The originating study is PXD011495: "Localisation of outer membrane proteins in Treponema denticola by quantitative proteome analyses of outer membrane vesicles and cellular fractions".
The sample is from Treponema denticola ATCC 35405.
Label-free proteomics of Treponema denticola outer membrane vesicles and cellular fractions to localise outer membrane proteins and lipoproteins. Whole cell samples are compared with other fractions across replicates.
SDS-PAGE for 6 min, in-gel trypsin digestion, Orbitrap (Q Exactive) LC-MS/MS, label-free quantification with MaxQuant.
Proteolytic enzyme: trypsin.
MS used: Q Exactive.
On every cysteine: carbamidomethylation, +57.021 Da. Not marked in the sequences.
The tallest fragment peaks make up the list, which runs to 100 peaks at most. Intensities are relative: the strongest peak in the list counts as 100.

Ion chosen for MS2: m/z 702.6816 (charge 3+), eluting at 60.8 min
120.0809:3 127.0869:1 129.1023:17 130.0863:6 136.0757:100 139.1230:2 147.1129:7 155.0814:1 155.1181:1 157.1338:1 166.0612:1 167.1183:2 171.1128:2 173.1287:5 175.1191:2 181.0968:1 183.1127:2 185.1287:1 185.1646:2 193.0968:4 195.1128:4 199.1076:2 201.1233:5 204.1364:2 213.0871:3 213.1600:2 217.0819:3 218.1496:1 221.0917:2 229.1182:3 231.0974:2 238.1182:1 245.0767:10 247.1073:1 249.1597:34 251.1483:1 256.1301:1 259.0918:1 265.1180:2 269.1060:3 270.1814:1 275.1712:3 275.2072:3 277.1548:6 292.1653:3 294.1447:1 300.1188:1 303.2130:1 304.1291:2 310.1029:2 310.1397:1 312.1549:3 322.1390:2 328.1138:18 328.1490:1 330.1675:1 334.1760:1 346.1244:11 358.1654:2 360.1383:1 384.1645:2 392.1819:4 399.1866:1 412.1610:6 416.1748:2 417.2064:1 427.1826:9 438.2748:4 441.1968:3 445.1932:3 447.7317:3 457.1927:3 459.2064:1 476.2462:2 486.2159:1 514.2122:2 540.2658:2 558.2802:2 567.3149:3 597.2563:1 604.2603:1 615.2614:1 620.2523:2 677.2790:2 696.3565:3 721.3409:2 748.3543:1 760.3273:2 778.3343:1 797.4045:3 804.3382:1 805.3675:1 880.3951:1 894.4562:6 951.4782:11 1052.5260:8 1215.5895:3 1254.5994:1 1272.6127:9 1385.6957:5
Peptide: YLDETVLGYTGPTEEYKK
How sure: high, 99%
Modifications: none | Formula: C96H144N20O33 | Precursor mass error: +1.2 ppm | From protein: cysteine-S-conjugate beta-lyase (TDE_1669, Q73M41) | Position in protein: 56-73 | Neutral mass: 2105.023 Da
Peak identities: 147.1129 is y1, 275.2072 is y2, 438.2748 is y3, 567.3149 is y4, 696.3565 is y5, 797.4045 is y6, 894.4562 is y7, 447.7317 is y7 2+, 951.4782 is y8, 476.2462 is y8 2+, 1052.5260 is y9, 1215.5895 is y10, 1272.6127 is y11, 1385.6957 is y12, 277.1548 is b2, 392.1819 is b3, 721.3409 is b6, 129.1023 is y1-H2O, 130.0863 is y1-NH3, 1254.5994 is y11-H2O, 604.2603 is b5-H2O, 249.1597 is a2, 127.0869 is internal-GP-CO, 155.0814 is internal-GP, 171.1128 is internal-LG, 173.1287 is internal-TV-CO, 181.0968 is internal-PT-H2O, 183.1127 is internal-TV-H2O, 185.1646 is internal-VL-CO, 193.0968 is internal-GY-CO, 199.1076 is internal-PT, 201.1233 is internal-TV, 213.0871 is internal-ET-H2O, 213.1600 is internal-VL, 217.0819 is internal-DE-CO, 221.0917 is internal-GY, 229.1182 is internal-LD, 231.0974 is internal-ET, 238.1182 is internal-TGP-H2O, 245.0767 is internal-DE, 247.1073 is internal-YT-H2O, 256.1301 is internal-TGP, 259.0918 is internal-EE, 265.1180 is internal-YT, 270.1814 is internal-VLG, 292.1653 is internal-YK, 304.1291 is internal-GYT-H2O, 310.1397 is internal-PTE-H2O, 312.1549 is internal-ETV-H2O, 322.1390 is internal-GYT, 328.1138 is internal-DET-H2O, 328.1490 is internal-PTE, 330.1675 is internal-ETV, 334.1760 is internal-LGY, 346.1244 is internal-DET, 360.1383 is internal-TEE, 445.1932 is internal-DETV, 457.1927 is internal-PTEE, 459.2064 is internal-LDET, 620.2523 is internal-PTEEY, 748.3543 is internal-PTEEYK, 136.0757 is immonium Y